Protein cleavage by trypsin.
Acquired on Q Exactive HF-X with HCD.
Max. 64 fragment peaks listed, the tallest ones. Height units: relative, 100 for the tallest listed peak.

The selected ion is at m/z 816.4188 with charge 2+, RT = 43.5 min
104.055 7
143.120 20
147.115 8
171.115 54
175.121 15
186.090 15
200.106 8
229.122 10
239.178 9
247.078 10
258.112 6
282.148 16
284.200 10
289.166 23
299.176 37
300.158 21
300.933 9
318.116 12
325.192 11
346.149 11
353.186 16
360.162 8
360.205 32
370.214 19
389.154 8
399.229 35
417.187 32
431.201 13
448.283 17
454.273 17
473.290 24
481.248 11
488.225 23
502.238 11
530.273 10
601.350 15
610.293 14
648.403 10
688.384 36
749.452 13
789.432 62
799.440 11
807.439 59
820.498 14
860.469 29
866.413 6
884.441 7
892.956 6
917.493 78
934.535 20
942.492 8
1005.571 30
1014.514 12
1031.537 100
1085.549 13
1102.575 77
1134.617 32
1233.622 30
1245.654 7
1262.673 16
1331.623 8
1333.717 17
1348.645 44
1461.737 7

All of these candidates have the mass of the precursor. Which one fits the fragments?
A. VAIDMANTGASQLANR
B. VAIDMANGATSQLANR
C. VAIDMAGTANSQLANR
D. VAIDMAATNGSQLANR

Option B.

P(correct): 0.90
Fragment matches:
1031.54	y10
917.49	y9
1102.58	y11
789.43	y7
171.12	b2
1348.65	y13
688.38	y6
399.23	b4
360.21	y3
1233.62	y12
860.47	y8
473.29	y4
289.17	y2
300.16	internal-AID
143.12	a2
175.12	y1
601.35	y5
1085.55	y11-NH3
431.20	internal-AIDM
1014.51	y10-NH3
318.12	internal-DMA
284.20	b3
530.27	b5
229.12	internal-ID
247.08	internal-DM
1331.62	y13-NH3
360.16	internal-IDM
104.06	immonium M
1461.74	y14
Probably mixed in: QGLAQEANATSISTLK/2 at m/z 816.45, with y1 147.12, b2 186.09, b3 299.18, b4 370.21, y4 448.28, y6 648.40, y7 749.45, y9 934.54, y10 1005.57, y11 1134.62, y12 1262.67, y13 1333.72